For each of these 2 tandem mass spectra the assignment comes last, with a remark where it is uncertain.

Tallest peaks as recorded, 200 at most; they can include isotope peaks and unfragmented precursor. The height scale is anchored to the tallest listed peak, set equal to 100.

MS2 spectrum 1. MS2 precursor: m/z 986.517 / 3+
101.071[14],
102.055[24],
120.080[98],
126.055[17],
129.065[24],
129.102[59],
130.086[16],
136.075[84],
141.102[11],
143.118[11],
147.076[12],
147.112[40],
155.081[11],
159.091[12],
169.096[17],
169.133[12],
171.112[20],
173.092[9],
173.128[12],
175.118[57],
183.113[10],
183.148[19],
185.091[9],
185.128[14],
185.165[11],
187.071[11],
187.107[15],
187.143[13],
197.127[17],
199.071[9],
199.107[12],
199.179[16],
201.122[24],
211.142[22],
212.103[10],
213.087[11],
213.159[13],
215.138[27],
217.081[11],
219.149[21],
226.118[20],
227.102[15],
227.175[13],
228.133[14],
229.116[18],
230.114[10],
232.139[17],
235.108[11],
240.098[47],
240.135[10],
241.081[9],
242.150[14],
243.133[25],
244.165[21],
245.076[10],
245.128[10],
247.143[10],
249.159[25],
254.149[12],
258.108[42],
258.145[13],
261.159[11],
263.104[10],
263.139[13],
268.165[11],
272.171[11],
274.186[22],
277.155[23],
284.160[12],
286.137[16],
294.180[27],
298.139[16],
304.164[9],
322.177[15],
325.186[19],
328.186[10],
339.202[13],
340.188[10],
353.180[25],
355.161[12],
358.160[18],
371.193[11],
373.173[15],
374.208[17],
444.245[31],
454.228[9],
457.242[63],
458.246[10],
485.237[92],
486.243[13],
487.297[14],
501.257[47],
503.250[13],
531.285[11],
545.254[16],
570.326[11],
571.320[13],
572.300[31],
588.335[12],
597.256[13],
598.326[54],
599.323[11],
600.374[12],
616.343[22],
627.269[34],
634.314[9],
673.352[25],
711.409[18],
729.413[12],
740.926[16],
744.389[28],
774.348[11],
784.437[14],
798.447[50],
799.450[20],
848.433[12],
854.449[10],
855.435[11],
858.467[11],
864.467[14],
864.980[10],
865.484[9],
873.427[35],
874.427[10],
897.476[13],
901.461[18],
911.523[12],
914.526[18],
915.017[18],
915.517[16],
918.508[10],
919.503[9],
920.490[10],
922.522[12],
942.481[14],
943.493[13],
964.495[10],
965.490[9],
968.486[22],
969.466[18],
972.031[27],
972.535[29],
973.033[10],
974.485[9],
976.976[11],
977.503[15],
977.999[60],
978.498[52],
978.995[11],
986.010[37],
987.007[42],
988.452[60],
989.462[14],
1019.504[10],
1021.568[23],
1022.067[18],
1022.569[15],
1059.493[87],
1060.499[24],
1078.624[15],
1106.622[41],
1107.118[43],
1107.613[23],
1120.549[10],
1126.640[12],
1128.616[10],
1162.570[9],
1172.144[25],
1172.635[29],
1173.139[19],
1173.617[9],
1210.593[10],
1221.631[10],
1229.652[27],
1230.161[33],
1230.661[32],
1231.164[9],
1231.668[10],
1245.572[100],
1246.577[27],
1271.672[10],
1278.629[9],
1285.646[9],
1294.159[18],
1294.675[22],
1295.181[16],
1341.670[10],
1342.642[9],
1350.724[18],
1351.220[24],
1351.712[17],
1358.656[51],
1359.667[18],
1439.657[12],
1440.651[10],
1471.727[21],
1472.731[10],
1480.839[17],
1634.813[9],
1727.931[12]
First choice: EQLQ[Deamidated]DMGLVDLFSPEKSKLPGIVAEGR
Reliability: leaning
Next best: EQLQDMGLVDLFSPEKSKLPGIVAEGR via the M+1 peak, doubtful
Interpreted peaks under the best match: 120.080 (imm. F); 175.118 (y1); 798.447 (y8); 240.098 (b2-18); 1107.118 (y21(2+) isotope); 258.108 (b2); 1106.622 (y21(2+)); 1230.161 (y23(2+) isotope); 1230.661 (y23(2+) 2nd isotope); 972.535 (y18(2+) isotope); 1172.635 (y22(2+) isotope); 1229.652 (y23(2+)); 972.031 (y18(2+)); 353.180 (b3-18); 1172.144 (y22(2+)); 1351.220 (y25(2+) isotope); 102.055 (a1); 1107.613 (y21(2+) 2nd isotope); 1021.568 (y19(2+)); 799.450 (y8 isotope); 1173.139 (y22(2+) 2nd isotope); 914.526 (y17(2+)); 1022.067 (y19(2+) isotope); 358.160 (internal LQ[Deamidated]D); 1294.159 (y24(2+)); 1350.724 (y25(2+)); 232.139 (y2); 1351.712 (y25(2+) 2nd isotope); 1480.839 (y14); 740.926 (y14(2+)); 1022.569 (y19(2+) 2nd isotope); 101.071 (imm. Q); 784.437 (y15(2+)); 597.256 (b5-18); 943.493 (y26(3+)); 911.523 (y9); 1126.640 (y11); 570.326 (internal PEKSK); 268.165 (internal LPG); 531.285 (y5); 371.193 (b3); 973.033 (y18(2+) 2nd isotope); 230.114 (a2); 1120.549 (b20-17(2+)); 328.186 (internal LVD); 1285.646 (y24-17(2+)); 1231.164 (y23(2+) 3rd isotope); 241.081 (b2-17)

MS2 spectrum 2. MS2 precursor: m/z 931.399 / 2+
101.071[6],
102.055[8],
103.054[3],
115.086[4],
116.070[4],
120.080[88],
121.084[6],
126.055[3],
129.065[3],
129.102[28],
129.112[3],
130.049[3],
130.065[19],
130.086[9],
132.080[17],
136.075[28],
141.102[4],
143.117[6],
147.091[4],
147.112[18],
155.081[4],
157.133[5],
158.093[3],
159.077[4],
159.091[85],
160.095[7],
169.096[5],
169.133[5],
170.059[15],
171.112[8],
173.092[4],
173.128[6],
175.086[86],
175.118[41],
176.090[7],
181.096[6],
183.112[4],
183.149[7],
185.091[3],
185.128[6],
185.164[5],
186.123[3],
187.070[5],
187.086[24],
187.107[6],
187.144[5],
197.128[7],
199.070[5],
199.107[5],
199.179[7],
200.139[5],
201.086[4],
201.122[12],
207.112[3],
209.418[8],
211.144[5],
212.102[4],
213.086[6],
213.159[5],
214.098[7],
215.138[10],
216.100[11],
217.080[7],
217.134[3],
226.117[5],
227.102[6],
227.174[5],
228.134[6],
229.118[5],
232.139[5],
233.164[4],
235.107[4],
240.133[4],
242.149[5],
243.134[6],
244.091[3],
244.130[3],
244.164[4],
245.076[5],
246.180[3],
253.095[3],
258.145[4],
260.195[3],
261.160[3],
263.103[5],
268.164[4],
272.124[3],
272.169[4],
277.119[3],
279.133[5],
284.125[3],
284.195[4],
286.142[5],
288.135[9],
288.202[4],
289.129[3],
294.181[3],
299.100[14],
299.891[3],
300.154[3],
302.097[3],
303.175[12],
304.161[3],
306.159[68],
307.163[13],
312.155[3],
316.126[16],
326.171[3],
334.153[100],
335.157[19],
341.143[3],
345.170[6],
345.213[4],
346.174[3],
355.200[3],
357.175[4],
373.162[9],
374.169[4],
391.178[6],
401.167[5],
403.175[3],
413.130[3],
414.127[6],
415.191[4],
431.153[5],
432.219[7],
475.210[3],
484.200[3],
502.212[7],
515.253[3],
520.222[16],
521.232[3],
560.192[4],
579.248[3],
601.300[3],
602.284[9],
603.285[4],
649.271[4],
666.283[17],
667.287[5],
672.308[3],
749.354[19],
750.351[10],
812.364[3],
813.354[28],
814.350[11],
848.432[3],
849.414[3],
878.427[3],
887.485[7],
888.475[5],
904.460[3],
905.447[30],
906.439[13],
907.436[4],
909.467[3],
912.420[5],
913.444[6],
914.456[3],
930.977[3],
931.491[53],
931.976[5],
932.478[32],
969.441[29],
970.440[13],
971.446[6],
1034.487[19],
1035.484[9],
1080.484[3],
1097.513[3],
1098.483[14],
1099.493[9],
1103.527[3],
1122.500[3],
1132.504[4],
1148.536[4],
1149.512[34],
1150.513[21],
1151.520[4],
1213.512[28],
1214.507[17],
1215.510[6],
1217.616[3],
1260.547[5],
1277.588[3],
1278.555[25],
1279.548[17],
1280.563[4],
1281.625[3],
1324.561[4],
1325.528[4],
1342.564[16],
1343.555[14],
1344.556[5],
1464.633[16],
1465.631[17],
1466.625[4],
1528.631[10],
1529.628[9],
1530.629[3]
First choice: FWWEN[Deamidated]EGVFSM[Oxidation]Q[Deamidated]QR
Reliability: fairly confident
Next best: FWWEN[Deamidated]EGVFSM[Oxidation]QQ[Deamidated]R, doubtful
Mods: deamidation on N5, oxidation on M11 and deamidation on Q12
Order taken from the database: F1-W2, W3-E4
Interpreted peaks under the best match: 334.153 (b2); 120.080 (imm. F); 159.091 (imm. W); 306.159 (a2); 175.118 (y1); 1149.512 (y10-64); 905.447 (y8-64); 969.441 (y8); 813.354 (y6); 1213.512 (y10); 1278.555 (y11-64); 1150.513 (y10-64 isotope); 1034.487 (y9-64); 749.354 (y6-64); 335.157 (b2 isotope); 666.283 (y5); 1279.548 (y11-64 isotope); 1214.507 (y10 isotope); 1465.631 (y12-64 isotope); 1464.633 (y12-64); 1098.483 (y9); 970.440 (y8 isotope); 307.163 (a2 isotope); 303.175 (y2); 814.350 (y6 isotope); 1528.631 (y12); 750.351 (y6-64 isotope); 1035.484 (y9-64 isotope); 1099.493 (y9 isotope); 1529.628 (y12 isotope); 602.284 (y5-64); 102.055 (imm. E); 160.095 (imm. W isotope); 432.219 (y3); 101.071 (imm. Q); 121.084 (imm. F isotope); 971.446 (y8 2nd isotope); 1215.510 (y10 2nd isotope); 667.287 (y5 isotope); 401.167 (internal N[Deamidated]EGV); 431.153 (internal WEN[Deamidated]); 912.420 (y7); 1466.625 (y12-64 2nd isotope); 1151.520 (y10-64 2nd isotope); 415.191 (y3-17); 603.285 (y5-64 isotope); 1325.528 (y11-17); 649.271 (b4); 579.248 (y4); 304.161 (internal GVF); 515.253 (y4-64); 158.093 (y1-17); 302.097 (internal N[Deamidated]EG); 1530.629 (y12 2nd isotope); 129.112 (imm. R)

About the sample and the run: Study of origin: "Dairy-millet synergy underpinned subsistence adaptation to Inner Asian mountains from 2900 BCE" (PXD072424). Origin (species): Homo sapiens. Palaeoproteomic analysis of archaeological human dental calculus from a long-used mountain cemetery, spanning about 3000 BCE to 1400 CE. It traces dairy consumption, including the milk species, over time alongside isotope evidence for millet consumption. Each run is calculus from one individual, with one individual injected twice. Sample details: material: dental calculus; extract: EDTA demineralization, FASP tryptic digest. Digestion of the proteins employed trypsin. Instrument | Q Exactive HF.